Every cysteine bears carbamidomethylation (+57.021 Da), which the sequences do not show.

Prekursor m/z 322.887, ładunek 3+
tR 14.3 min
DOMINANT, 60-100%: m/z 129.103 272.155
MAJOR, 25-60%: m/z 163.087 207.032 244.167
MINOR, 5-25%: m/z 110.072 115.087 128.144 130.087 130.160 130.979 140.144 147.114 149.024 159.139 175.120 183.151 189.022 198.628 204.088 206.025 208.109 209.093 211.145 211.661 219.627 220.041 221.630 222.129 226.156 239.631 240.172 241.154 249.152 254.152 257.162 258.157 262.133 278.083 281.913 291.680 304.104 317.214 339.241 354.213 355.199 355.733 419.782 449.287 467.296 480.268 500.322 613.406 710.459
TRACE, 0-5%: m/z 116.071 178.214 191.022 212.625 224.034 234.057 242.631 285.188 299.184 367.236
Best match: KKPLKQPK (prob. 0.99)
Monoisotopic mass: 965.6386 Da
Bond coverage: 6 of 7
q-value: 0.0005
From protein: Translation machinery-associated protein 7 (Tma7, Q8K003)
Species: Mus musculus
Neutral mass: 965.639 Da
Residues the ladder does not order: K5-Q6
Peak identities: 147.114 (y1), 244.167 (y2), 500.322 (y4), 613.406 (y5), 710.459 (y6), 355.733 (y6++), 419.782 (y7++), 129.103 (b2++), 130.087 (y1-NH3), 226.156 (y2-H2O), 354.213 (y3-H2O), 355.199 (y3-NH3), 240.172 (b2-NH3), 317.214 (p-NH3+++), 339.241 (int. KPL)

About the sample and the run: The sample was obtained from Mus musculus. The study separates dormant and active mouse hematopoietic stem cells using a G0 marker and examines how basal cytoplasmic calcium regulates dormancy. Proteomic runs of hematopoietic stem cells were acquired. Recorded for this sample: material: hematopoietic stem cells. The peptides result from digestion with trypsin. Data were collected on Orbitrap Fusion Lumos.